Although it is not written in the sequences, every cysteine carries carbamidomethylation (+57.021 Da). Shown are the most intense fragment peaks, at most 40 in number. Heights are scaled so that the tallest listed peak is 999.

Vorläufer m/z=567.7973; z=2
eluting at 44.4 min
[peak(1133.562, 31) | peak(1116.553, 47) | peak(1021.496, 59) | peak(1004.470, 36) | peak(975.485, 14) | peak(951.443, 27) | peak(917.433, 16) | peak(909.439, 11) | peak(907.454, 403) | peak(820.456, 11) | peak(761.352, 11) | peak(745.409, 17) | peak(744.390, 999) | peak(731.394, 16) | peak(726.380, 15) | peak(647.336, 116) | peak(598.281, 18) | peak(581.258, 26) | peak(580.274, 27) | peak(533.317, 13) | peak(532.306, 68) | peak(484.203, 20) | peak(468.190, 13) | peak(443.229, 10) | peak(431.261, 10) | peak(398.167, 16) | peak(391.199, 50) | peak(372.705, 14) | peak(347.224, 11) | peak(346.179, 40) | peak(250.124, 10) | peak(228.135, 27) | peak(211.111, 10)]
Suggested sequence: LNYPDNASLK - 99%
PTMs: none
Formula: C50H79N13O17
Theoretical neutral mass: 1133.5717 Da
Mass error: +7.4 ppm
Explained intensity: 83%
Cleavages seen: 6 of 9
Measured neutral mass: 1133.580 Da
Fragment assignments:
347.224,y3
532.306,y5
647.336,y6
744.390,y7
372.705,y7²⁺
907.454,y8
1021.496,y9
228.135,b2
391.199,b3
726.380,y7-H2O
1004.470,y9-NH3
211.111,b2-NH3
398.167,int. PDNA
598.281,int. PDNASL

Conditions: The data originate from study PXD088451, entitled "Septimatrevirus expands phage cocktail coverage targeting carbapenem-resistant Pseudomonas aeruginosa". Digested with trypsin. Acquired on timsTOF HT.